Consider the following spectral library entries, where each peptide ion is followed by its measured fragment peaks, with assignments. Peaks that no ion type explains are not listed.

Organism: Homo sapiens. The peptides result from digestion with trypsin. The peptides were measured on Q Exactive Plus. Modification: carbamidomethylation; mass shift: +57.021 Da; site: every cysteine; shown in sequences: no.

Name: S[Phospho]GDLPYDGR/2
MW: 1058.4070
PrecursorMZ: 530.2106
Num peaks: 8
175.119 10 y1+
225.026 15 b2+
232.140 45 y2+
242.076 85 b3-H3PO4+
304.144 11 y5++
340.050 16 b3+
607.283 100 y5+
720.361 46 y6+
Est. probability: 0.99